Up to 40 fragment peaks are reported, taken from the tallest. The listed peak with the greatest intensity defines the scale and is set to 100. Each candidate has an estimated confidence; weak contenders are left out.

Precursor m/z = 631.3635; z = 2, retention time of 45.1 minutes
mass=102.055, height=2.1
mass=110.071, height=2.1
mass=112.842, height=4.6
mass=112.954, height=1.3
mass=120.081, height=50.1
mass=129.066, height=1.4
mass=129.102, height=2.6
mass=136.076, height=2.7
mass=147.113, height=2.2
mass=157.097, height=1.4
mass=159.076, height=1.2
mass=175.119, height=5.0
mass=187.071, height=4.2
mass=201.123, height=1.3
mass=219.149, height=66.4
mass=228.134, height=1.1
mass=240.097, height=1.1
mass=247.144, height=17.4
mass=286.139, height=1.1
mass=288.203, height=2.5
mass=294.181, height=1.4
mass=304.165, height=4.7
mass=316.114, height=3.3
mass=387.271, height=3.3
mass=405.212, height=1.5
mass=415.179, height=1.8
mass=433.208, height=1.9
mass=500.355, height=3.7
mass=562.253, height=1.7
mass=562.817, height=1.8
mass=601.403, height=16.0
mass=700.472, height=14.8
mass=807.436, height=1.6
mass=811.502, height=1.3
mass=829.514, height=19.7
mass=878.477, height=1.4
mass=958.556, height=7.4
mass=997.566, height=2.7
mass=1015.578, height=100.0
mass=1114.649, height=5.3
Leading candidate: FVGEEVTLVLR
Match confidence: almost certain, 99%
Next best: none found
Modifications: none; Theoretical neutral mass: 1260.7078 Da; Precursor error: +3.7 ppm; Share of listed intensity explained: 94%; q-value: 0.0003; Order not fixed by the main ion series: none
Peak assignments:
mass=102.055, height=2.1 "Imm-E"
mass=110.071, height=2.1 "none"
mass=112.842, height=4.6 "none"
mass=112.954, height=1.3 "none"
mass=120.081, height=50.1 "Imm-F"
mass=129.066, height=1.4 "none"
mass=129.102, height=2.6 "internal VG-CO"
mass=136.076, height=2.7 "none"
mass=147.113, height=2.2 "none"
mass=157.097, height=1.4 "internal VG"
mass=159.076, height=1.2 "internal GE-CO"
mass=175.119, height=5.0 "y1+"
mass=187.071, height=4.2 "internal GE"
mass=201.123, height=1.3 "internal VT"
mass=219.149, height=66.4 "a2+"
mass=228.134, height=1.1 "none"
mass=240.097, height=1.1 "none"
mass=247.144, height=17.4 "b2+"
mass=286.139, height=1.1 "internal VGE"
mass=288.203, height=2.5 "y2+"
mass=294.181, height=1.4 "none"
mass=304.165, height=4.7 "b3+"
mass=316.114, height=3.3 "internal GEE"
mass=387.271, height=3.3 "y3+"
mass=405.212, height=1.5 "a4+"
mass=415.179, height=1.8 "internal VGEE"
mass=433.208, height=1.9 "b4+"
mass=500.355, height=3.7 "y4+"
mass=562.253, height=1.7 "b5+"
mass=562.817, height=1.8 "none"
mass=601.403, height=16.0 "y5+"
mass=700.472, height=14.8 "y6+"
mass=807.436, height=1.6 "none"
mass=811.502, height=1.3 "y7-H2O+"
mass=829.514, height=19.7 "y7+"
mass=878.477, height=1.4 "none"
mass=958.556, height=7.4 "y8+"
mass=997.566, height=2.7 "y9-H2O+"
mass=1015.578, height=100.0 "y9+"
mass=1114.649, height=5.3 "y10+"

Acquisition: Proteolysis: trypsin. The instrument was Orbitrap Exploris 480, and the fragmentation method was HCD.